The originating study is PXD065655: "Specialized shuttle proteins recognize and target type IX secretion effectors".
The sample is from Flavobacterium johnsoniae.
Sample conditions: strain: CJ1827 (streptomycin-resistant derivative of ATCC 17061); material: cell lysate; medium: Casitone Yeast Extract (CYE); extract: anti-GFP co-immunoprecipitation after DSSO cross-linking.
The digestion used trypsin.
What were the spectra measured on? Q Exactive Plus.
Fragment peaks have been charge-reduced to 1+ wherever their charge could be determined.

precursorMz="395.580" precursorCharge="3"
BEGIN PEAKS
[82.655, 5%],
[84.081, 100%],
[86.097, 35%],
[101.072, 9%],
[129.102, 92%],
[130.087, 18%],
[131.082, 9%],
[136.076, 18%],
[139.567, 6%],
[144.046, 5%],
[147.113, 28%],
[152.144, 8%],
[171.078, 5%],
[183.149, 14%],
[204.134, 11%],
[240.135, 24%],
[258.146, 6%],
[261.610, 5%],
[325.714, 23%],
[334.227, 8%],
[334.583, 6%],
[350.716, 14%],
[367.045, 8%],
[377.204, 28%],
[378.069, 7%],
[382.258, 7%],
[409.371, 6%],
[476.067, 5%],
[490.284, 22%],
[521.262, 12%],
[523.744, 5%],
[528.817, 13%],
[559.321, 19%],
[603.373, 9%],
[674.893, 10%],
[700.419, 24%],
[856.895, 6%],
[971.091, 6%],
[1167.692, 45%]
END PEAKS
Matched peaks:
m/z 147.113: y(1)+ +K
m/z 377.204: y(3)+ +TE
m/z 490.284: y(4)+ +I
m/z 603.373: y(5)+ +I
m/z 700.419: y(6)+ +P
m/z 350.716: y(6)++
m/z 528.817: y(9)++ +VEK
m/z 129.102: y(1)-H2O+
m/z 130.087: y(1)-NH3+
m/z 258.146: y(2)-H2O+
m/z 84.081: imm. K-NH3
m/z 86.097: imm. L/I
Rank 1: KVEKPIITEK
ID confidence: 0.99
Molecular formula: C54H97N13O16
Matched intensity: 57%
Bond coverage: 6 of 9
Source protein: Translation initiation factor IF-2 (infB, A5FJF9)
Position in protein: 170-179
Species: Flavobacterium johnsoniae
Order taken from the database: V2-K4, T8-E9